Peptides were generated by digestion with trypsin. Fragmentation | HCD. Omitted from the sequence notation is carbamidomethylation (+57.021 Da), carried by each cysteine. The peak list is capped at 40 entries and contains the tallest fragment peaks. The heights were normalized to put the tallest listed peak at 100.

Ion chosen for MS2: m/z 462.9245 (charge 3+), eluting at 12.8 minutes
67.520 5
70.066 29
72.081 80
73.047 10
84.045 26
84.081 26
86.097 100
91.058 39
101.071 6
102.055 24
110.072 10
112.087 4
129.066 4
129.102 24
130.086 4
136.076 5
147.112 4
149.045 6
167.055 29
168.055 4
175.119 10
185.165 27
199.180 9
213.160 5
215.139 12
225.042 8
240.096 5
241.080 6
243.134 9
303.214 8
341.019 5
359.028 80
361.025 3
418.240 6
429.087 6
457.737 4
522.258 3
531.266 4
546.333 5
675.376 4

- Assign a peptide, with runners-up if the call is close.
  VLLEEQEKDRK
Match probability: 99%
Next best: none

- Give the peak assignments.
    72.081 Imm-V
  84.045 Imm-E-H2O
  84.081 Imm-K-NH3
  86.097 Imm-L/I
  101.071 Imm-Q
  102.055 Imm-E
  112.087 Imm-R-NH3
  129.102 y1-H2O
  130.086 y1-NH3
  147.112 y1
  185.165 a2
  213.160 b2
  303.214 y2
  418.240 y3
  457.737 y7-H2O++
  522.258 y8-H2O++
  531.266 y8++
  546.333 y4
  675.376 y5

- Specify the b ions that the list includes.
  b2.

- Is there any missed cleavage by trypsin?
  Yes, 2; the enzyme did not cut after K8 and R10.